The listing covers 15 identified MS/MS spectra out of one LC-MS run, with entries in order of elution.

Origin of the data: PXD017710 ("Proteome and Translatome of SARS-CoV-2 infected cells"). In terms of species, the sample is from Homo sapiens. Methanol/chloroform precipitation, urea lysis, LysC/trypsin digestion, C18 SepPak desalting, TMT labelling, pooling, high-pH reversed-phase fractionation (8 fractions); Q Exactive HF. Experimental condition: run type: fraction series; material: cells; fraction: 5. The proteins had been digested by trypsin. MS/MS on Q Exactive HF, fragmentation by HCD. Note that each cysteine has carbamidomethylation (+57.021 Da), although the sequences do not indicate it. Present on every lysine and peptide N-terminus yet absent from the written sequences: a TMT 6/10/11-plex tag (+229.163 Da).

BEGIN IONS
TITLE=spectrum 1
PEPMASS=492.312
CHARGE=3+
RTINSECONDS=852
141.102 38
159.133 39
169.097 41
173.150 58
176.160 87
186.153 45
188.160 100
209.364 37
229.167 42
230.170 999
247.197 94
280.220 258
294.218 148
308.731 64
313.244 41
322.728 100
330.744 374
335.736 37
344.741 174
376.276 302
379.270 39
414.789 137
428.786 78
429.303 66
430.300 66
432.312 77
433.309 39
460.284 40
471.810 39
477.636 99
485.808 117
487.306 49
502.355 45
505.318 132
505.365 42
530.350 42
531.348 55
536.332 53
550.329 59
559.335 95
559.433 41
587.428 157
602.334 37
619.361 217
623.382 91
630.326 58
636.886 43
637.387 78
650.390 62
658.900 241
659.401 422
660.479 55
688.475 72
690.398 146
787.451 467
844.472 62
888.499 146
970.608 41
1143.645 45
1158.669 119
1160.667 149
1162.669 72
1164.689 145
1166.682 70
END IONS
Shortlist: {"KTPANEK": 0.99}
Bonds covered: 6 of 6; From protein: Ribosomal L1 domain-containing protein 1 (RSL1D1, O76021); Taxon: Homo sapiens; Stretches of unproven order: none
Explained peaks: y1 376.276; y2 505.318; y3 619.361; y4 690.398; y5 787.451; y6 888.499; b1 587.428; b1++ 294.218; b2 688.475; b2++ 344.741; b4++ 428.786; b5 970.608; b5++ 485.808; b6++ 550.329; y2-H2O 487.306; y3-NH3 602.334; b2-H2O++ 335.736; a1 559.433; a2 660.479; intact tag 230.170

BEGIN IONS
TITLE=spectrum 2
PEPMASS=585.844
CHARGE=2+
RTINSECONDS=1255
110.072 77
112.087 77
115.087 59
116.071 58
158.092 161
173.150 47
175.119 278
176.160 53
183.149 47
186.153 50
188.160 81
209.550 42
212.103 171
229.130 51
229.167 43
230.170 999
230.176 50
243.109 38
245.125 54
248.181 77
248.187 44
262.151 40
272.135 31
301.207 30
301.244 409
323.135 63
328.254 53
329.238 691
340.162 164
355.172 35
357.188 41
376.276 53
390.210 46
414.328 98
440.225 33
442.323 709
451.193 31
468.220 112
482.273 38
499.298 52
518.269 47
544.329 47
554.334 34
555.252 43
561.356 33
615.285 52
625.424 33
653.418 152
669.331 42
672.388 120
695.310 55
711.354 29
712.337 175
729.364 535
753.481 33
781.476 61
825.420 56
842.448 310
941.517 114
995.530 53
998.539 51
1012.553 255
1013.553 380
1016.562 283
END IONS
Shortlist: {"VIPNQQSR": 0.99}
Bonds covered: 6 of 7; From protein: 55 kDa erythrocyte membrane protein (MPP1, Q00013); Taxon: Homo sapiens; Stretches of unproven order: P3-N4
Explained peaks: y1 175.119; y2 262.151; y3 390.210; y4 518.269; y6 729.364; y7 842.448; b1 329.238; b2 442.323; b4 653.418; b5 781.476; y1-NH3 158.092; y2-NH3 245.125; y5-NH3 615.285; y6-H2O 711.354; y6-NH3 712.337; y7-NH3 825.420; a1 301.244; a2 414.328; a4 625.424; a5 753.481; internal-PN 212.103; internal-NQ 243.109; internal-PNQ 340.162; internal-PNQQ 468.220; internal-PNQQS 555.252; imm R-NH3 112.087; intact tag 230.170

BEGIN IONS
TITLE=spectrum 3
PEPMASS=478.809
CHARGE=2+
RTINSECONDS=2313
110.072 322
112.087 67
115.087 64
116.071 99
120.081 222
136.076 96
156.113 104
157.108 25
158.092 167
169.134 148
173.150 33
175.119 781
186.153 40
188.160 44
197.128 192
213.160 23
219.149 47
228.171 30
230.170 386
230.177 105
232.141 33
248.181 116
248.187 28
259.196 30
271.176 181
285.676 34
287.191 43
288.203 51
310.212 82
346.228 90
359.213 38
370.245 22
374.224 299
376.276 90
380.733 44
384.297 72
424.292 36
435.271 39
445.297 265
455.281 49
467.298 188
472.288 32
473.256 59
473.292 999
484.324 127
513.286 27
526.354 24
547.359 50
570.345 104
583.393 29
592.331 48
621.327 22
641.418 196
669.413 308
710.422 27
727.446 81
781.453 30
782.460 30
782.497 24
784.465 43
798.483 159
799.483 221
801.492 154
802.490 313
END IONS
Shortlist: {"GSVPVLR": 0.99}
Bonds covered: 6 of 6; From protein: DNA polymerase delta catalytic subunit (POLD1, P28340); Taxon: Homo sapiens; Stretches of unproven order: none
Explained peaks: y1 175.119; y2 288.203; y4 484.324; y5 583.393; b1 287.191; b2 374.224; b3 473.292; b4 570.345; b5 669.413; b6 782.497; y1-H2O 157.108; y1-NH3 158.092; y2-NH3 271.176; y3-NH3 370.245; y4-NH3 467.298; b3-H2O 455.281; a1 259.196; a2 346.228; a3 445.297; a5 641.418; internal-VP-CO 169.134; internal-VP 197.128; internal-VL 213.160; internal-PVL 310.212; imm R-NH3 112.087; intact tag 230.170

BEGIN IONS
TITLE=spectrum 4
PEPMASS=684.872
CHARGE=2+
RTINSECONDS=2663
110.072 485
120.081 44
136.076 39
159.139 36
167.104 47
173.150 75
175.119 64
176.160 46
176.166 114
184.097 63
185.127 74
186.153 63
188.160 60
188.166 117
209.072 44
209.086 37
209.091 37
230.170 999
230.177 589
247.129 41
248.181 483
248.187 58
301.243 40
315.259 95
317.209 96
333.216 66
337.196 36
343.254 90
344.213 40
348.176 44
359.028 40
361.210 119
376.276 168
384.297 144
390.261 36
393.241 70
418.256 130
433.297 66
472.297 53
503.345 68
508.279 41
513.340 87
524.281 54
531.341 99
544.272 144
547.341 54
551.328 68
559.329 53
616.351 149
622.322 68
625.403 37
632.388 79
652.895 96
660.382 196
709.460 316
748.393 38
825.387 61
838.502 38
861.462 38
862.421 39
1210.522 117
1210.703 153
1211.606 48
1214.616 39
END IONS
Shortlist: {"MFNAENGK": 0.90}
Bonds covered: 6 of 7; From protein: Transaldolase (TALDO1, P37837); Taxon: Homo sapiens; Stretches of unproven order: A4-E5
Explained peaks: y1 376.276; y2 433.297; y3 547.341; y6 861.462; b1 361.210; b2 508.279; b3 622.322; a1 333.216; imm F 120.081; intact tag 230.170

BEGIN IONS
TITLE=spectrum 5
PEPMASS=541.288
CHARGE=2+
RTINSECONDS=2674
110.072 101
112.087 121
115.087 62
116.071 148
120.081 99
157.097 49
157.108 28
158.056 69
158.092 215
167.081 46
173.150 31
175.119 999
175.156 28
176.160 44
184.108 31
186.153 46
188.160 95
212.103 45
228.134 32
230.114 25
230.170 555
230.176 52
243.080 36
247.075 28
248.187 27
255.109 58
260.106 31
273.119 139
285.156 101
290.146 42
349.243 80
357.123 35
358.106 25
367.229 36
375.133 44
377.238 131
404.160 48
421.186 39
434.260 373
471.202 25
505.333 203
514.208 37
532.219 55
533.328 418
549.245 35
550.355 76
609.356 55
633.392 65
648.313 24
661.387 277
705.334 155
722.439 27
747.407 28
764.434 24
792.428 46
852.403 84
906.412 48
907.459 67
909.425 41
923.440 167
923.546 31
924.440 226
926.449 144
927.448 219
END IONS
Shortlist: {"FGVQMDR": 0.99}
Bonds covered: 6 of 6; From protein: Src substrate cortactin (CTTN, Q14247); Taxon: Homo sapiens; Stretches of unproven order: none
Explained peaks: y1 175.119; y2 290.146; y3 421.186; y4 549.245; y5 648.313; y6 705.334; b1 377.238; b2 434.260; b3 533.328; b4 661.387; b5 792.428; b6 907.459; y1-H2O 157.108; y1-NH3 158.092; y2-NH3 273.119; y3-NH3 404.160; y4-NH3 532.219; a1 349.243; a3 505.333; a4 633.392; a5 764.434; internal-GV 157.097; internal-VQ 228.134; internal-MD 247.075; internal-QM 260.106; internal-GVQ 285.156; internal-QMD 375.133; imm R-NH3 112.087; imm F 120.081; intact tag 230.170

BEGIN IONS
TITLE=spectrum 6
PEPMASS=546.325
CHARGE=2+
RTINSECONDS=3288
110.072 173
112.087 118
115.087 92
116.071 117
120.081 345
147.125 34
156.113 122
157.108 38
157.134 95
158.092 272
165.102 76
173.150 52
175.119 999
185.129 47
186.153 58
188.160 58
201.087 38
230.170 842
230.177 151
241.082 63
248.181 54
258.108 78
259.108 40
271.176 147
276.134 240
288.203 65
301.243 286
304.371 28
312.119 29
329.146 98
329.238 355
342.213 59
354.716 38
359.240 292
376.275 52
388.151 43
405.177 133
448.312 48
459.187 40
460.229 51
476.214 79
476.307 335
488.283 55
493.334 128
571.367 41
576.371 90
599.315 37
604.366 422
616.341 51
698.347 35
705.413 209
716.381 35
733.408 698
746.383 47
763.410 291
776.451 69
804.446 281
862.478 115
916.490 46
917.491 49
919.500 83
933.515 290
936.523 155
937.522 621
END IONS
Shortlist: {"VFQEALR": 0.99}
Bonds covered: 6 of 6; From protein: Protein unc-45 homolog A (UNC45A, Q9H3U1); Taxon: Homo sapiens; Stretches of unproven order: none
Explained peaks: y1 175.119; y2 288.203; y3 359.240; y4 488.283; y5 616.341; y6 763.410; b1 329.238; b2 476.307; b3 604.366; b4 733.408; b5 804.446; y1-H2O 157.108; y1-NH3 158.092; y2-NH3 271.176; y3-NH3 342.213; y5-NH3 599.315; y6-NH3 746.383; b4-NH3 716.381; a1 301.243; a2 448.312; a3 576.371; a4 705.413; a5 776.451; internal-AL-CO 157.134; internal-AL 185.129; internal-EA 201.087; internal-QE 258.108; internal-FQ 276.134; internal-QEA 329.146; internal-FQE 405.177; internal-FQEA 476.214; imm R-NH3 112.087; imm F 120.081; intact tag 230.170

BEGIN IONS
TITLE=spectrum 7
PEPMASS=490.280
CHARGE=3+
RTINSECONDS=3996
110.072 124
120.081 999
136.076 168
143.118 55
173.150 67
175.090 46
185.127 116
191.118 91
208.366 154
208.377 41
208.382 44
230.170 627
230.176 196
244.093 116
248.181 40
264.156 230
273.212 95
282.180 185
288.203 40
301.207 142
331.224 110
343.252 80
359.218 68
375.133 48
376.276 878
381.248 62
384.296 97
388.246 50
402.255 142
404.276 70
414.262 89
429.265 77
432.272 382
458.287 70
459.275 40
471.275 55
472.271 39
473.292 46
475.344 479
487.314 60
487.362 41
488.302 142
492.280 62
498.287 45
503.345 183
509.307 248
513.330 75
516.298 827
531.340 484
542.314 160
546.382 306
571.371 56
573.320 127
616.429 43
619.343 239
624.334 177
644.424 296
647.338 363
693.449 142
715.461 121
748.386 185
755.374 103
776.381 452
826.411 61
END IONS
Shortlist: {"ATNMEFAVK": 0.99}
Bonds covered: 8 of 8; From protein: Ribosomal protein S6 kinase alpha-3 (RPS6KA3, P51812); Taxon: Homo sapiens; Stretches of unproven order: none
Explained peaks: y1 376.276; y2 475.344; y3 546.382; y4 693.449; b1 301.207; b2 402.255; b3 516.298; b4 647.338; b5 776.381; b3-H2O 498.287; a1 273.212; a3 488.302; a4 619.343; a5 748.386; internal-NME 375.133; imm F 120.081; intact tag 230.170

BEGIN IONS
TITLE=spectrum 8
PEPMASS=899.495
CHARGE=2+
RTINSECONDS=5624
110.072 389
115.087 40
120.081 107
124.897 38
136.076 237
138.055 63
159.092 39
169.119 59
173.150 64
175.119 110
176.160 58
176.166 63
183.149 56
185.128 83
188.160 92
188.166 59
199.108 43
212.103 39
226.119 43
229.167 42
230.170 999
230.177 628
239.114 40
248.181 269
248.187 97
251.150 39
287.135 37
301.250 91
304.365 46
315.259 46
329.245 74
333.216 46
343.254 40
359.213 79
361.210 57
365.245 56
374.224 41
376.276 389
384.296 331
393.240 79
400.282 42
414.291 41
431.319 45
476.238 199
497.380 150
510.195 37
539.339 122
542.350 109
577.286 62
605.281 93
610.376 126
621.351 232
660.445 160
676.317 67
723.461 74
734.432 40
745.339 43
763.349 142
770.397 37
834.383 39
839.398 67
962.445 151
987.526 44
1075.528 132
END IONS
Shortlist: {"MDEASAQLLAYK": 0.99}
Bonds covered: 11 of 11; From protein: MANSC domain-containing protein 1 (MANSC1, Q9H8J5); Taxon: Homo sapiens; Stretches of unproven order: none
Explained peaks: y1 376.276; y2 539.339; y3 610.376; y4 723.461; b1 361.210; b2 476.238; b3 605.281; b4 676.317; b5 763.349; b6 834.383; b7 962.445; b8 1075.528; b5-H2O 745.339; a1 333.216; a3 577.286; internal-SAQ 287.135; imm Y 136.076; intact tag 230.170

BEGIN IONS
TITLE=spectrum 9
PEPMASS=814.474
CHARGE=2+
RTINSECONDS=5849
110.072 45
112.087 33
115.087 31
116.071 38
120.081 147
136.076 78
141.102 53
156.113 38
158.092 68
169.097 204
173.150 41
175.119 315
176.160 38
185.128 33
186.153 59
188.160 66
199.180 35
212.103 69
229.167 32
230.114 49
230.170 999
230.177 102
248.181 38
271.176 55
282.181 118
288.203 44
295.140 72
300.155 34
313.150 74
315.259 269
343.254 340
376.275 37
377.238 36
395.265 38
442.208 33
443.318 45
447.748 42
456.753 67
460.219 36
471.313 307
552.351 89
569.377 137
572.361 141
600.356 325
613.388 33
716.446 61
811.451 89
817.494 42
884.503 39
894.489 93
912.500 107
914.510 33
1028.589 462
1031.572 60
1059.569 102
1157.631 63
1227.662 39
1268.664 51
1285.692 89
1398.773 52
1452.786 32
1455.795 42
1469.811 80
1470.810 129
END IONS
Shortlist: {"IQEPNTFPAILR": 0.99}
Bonds covered: 9 of 11; From protein: N-acetylglucosamine-6-sulfatase (GNS, P15586); Taxon: Homo sapiens; Stretches of unproven order: P4-N5, P8-A9
Explained peaks: y1 175.119; y2 288.203; y5 569.377; y6 716.446; y7 817.494; y9 1028.589; y10 1157.631; y11 1285.692; b1 343.254; b2 471.313; b3 600.356; b5 811.451; b6 912.500; b7 1059.569; b9 1227.662; y1-NH3 158.092; y2-NH3 271.176; y5-NH3 552.351; y8-NH3 914.510; y11-NH3 1268.664; b6-H2O 894.489; a1 315.259; a2 443.318; a3 572.361; a6 884.503; a7 1031.572; internal-PA-CO 141.102; internal-PA 169.097; internal-AI 185.128; internal-PN 212.103; internal-PAI 282.181; internal-PNT-H2O 295.140; internal-PNT 313.150; internal-PAIL 395.265; internal-PNTF 460.219; imm R-NH3 112.087; imm F 120.081; intact tag 230.170

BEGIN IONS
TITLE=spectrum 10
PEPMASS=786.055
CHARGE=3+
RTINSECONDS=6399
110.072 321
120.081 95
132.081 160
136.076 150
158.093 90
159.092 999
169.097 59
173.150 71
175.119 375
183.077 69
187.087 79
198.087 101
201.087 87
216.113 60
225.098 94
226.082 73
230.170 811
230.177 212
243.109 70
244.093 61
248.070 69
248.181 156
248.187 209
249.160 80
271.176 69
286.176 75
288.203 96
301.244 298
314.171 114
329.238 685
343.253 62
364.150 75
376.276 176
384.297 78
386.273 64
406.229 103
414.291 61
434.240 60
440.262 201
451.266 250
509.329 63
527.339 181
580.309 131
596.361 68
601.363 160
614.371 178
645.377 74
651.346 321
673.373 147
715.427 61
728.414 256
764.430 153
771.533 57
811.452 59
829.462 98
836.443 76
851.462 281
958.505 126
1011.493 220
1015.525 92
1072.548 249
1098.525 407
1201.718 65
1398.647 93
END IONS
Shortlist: {"VPTSNTEGGWSCSLAEYIR": 0.99}
Bonds covered: 17 of 18; From protein: E3 ubiquitin-protein ligase UBR4 (UBR4, Q5T4S7); Taxon: Homo sapiens; Stretches of unproven order: P2-T3
Explained peaks: y1 175.119; y2 288.203; y3 451.266; y4 580.309; y5 651.346; y6 764.430; y7 851.462; y8 1011.493; y9 1098.525; y12 1398.647; b1 329.238; b3 527.339; b4 614.371; b5 728.414; b6 829.462; b7 958.505; b8 1015.525; b9 1072.548; y1-NH3 158.093; y2-NH3 271.176; y3-NH3 434.240; b3-H2O 509.329; b4-H2O 596.361; b6-H2O 811.452; a1 301.244; internal-AE-H2O 183.077; internal-AE 201.087; internal-EGG-H2O 226.082; internal-EGG 244.093; internal-SC 248.070; internal-LAE 314.171; internal-AEY 364.150; imm Y 136.076; imm W 159.092; intact tag 230.170

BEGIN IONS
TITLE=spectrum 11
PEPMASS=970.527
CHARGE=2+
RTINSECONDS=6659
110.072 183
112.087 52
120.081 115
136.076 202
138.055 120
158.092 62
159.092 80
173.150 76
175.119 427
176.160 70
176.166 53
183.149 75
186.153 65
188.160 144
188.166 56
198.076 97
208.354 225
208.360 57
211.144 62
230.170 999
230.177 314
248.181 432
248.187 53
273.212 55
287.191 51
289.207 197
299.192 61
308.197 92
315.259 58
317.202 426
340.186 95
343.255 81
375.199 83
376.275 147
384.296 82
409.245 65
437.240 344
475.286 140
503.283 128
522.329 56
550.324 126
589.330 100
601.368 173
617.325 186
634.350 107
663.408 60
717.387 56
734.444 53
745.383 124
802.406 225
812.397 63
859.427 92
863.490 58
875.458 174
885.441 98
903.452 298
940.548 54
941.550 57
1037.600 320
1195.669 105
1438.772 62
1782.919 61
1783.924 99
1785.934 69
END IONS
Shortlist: {"SWNQGTPPLELLAER": 0.99}
Bonds covered: 10 of 14; From protein: [F-actin]-monooxygenase MICAL2 (MICAL2, O94851); Taxon: Homo sapiens; Stretches of unproven order: P8-E10, A13-E14
Explained peaks: y1 175.119; y3 375.199; y5 601.368; y8 940.548; y9 1037.600; y11 1195.669; b1 317.202; b2 503.283; b3 617.325; b4 745.383; b5 802.406; b6 903.452; y1-NH3 158.092; b6-H2O 885.441; a1 289.207; a2 475.286; a3 589.330; a4 717.387; a6 875.458; internal-PPL 308.197; internal-PLE 340.186; internal-TPPL 409.245; internal-PPLE 437.240; internal-PPLEL 550.324; internal-PPLELL 663.408; imm R-NH3 112.087; imm W 159.092; intact tag 230.170; y8 13C 941.550

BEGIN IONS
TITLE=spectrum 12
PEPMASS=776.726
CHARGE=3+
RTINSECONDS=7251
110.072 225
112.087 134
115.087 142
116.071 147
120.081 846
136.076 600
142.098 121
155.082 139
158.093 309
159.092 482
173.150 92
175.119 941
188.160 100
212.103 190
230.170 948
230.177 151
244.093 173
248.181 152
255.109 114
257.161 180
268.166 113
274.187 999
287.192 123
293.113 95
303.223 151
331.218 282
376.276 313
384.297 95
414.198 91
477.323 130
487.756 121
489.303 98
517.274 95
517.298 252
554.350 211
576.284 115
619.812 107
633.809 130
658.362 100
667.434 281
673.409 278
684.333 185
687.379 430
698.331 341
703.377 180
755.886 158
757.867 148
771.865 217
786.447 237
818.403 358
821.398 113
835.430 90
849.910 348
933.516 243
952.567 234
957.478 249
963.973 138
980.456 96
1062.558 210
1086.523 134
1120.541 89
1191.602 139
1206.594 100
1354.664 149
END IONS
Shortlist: {"TWWDRYEEFVGLNEVR": 0.99}
Bonds covered: 14 of 15; From protein: Mitochondrial potassium channel (CCDC51, Q96ER9); Taxon: Homo sapiens; Stretches of unproven order: N13-E14
Explained peaks: y1 175.119; y2 274.187; y4 517.274; y6 687.379; y7 786.447; y8 933.516; y9 1062.558; y10 1191.602; y11 1354.664; y12++ 755.886; b1 331.218; b2 517.298; b3 703.377; b4 818.403; b5++ 487.756; b7++ 633.809; b8++ 698.331; b9++ 771.865; b10++ 821.398; b11++ 849.910; y1-NH3 158.093; y2-NH3 257.161; b5-NH3 957.478; b6-NH3 1120.541; a1 303.223; a2 489.303; internal-NE 244.093; internal-YE 293.113; internal-GLNE 414.198; imm R-NH3 112.087; imm F 120.081; imm Y 136.076; imm W 159.092; intact tag 230.170

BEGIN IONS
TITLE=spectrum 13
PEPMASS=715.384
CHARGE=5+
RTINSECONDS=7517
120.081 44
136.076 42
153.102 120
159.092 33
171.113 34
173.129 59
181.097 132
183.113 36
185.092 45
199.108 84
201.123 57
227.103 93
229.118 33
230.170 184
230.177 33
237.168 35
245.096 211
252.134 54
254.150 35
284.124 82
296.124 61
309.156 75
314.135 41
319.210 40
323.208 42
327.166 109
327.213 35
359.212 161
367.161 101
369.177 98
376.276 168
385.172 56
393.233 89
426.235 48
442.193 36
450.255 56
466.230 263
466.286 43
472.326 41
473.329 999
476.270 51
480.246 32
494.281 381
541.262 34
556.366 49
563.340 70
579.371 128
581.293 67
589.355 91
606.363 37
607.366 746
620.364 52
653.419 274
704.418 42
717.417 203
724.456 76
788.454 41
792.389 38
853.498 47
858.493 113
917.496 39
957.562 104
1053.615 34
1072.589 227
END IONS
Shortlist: {"YTLPPGVDPTQVSSSLSPEGTLTVEAPM[+15.9949]PK": 0.90}
Bonds covered: 13 of 29; From protein: Heat shock protein beta-1 (HSPB1, P04792); Taxon: Homo sapiens; Stretches of unproven order: P5-G6, P9-V24
Explained peaks: y1 376.276; y2 473.329; y2++ 237.168; y3 620.364; y4 717.417; y4++ 359.212; y5 788.454; y6 917.496; b1 393.233; b2 494.281; b3 607.366; b4 704.418; b6 858.493; b7 957.562; b8 1072.589; y3-CH4SO 556.366; y4-CH4SO 653.419; y4-CH4SO++ 327.213; y5-CH4SO 724.456; y6-CH4SO 853.498; y8-CH4SO 1053.615; b2-H2O 476.270; b3-H2O 589.355; a2 466.286; a3 579.371; internal-PT-CO 171.113; internal-SL-CO 173.129; internal-PT-H2O 181.097; internal-SL-H2O 183.113; internal-SP 185.092; internal-PT 199.108; internal-SL 201.123; internal-PE 227.103; internal-VE 229.118; internal-PM[+15.9949] 245.096; internal-PPG 252.134; internal-PGV 254.150; internal-PEG 284.124; internal-DPT-H2O 296.124; internal-PTQ-H2O 309.156; internal-DPT 314.135; internal-PTQ 327.166; internal-PGVD 369.177; internal-PEGT 385.172; internal-PTQV 426.235; internal-DPTQ 442.193; internal-PPGVD 466.230; imm Y 136.076; intact tag 230.170

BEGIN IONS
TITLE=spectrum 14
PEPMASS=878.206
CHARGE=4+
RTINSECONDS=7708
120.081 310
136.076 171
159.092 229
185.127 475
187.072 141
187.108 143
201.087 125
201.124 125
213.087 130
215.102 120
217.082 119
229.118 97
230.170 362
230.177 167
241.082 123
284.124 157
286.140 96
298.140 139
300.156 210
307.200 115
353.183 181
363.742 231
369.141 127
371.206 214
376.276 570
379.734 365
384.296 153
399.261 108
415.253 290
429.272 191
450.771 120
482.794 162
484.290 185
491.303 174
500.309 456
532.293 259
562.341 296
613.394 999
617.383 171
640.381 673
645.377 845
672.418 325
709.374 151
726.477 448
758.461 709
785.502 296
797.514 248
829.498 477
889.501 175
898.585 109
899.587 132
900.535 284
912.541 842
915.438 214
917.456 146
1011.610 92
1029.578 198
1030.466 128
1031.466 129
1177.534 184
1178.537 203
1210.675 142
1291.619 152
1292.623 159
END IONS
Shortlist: {"STNLLAAETASLEEQLQGWGEVMLM[+15.9949]ADK": 0.85}
Bonds covered: 10 of 27; From protein: ADP-ribosylation factor-like protein 6-interacting protein 1 (ARL6IP1, Q15041); Taxon: Homo sapiens; Stretches of unproven order: S1-N3, T9-L24
Explained peaks: y1 376.276; y2 491.303; y3 562.341; y4 709.374; b3 532.293; b4 645.377; b5 758.461; b6 829.498; b7 900.535; b8 1029.578; y6-CH4SO 889.501; y14-NH3++ 917.456; a4 617.383; internal-GEV 286.140; imm W 159.092; intact tag 230.170

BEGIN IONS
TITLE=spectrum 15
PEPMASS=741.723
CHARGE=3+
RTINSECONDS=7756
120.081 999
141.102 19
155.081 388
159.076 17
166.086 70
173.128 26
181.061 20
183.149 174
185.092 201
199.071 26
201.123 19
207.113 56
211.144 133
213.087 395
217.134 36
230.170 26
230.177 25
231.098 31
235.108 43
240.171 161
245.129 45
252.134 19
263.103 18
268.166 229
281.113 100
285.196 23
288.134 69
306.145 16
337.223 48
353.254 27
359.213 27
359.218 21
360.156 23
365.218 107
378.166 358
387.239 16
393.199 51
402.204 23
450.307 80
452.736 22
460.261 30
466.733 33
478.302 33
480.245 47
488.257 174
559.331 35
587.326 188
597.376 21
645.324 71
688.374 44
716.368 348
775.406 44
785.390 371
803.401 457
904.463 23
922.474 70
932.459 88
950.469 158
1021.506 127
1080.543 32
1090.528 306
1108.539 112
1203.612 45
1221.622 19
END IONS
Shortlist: {"EEVESFASLFPLPGLPDF": 0.99}
Bonds covered: 13 of 17; From protein: Serine hydroxymethyltransferase, cytosolic (SHMT1, P34896); Taxon: Homo sapiens; Stretches of unproven order: F10-L12, P13-L15
Explained peaks: y1 166.086; y2 281.113; y3 378.166; y6 645.324; b1 359.213; b2 488.257; b3 587.326; b4 716.368; b5 803.401; b6 950.469; b7 1021.506; b8 1108.539; b9 1221.622; y2-H2O 263.103; y3-H2O 360.156; b5-H2O 785.390; b6-H2O 932.459; b8-H2O 1090.528; b9-H2O 1203.612; a2 460.261; a3 559.331; a4 688.374; a5 775.406; a6 922.474; a8 1080.543; internal-PG 155.081; internal-AS 159.076; internal-SL-CO 173.128; internal-PL-CO 183.149; internal-PD-CO 185.092; internal-SL 201.123; internal-SF-CO 207.113; internal-PL 211.144; internal-PD 213.087; internal-FP-CO 217.134; internal-SF 235.108; internal-FP 245.129; internal-LPG 268.166; internal-SFA-H2O 288.134; internal-SFA 306.145; internal-PLPG 365.218; internal-PLPGL 478.302; internal-PGLPD 480.245; imm F 120.081; intact tag 230.170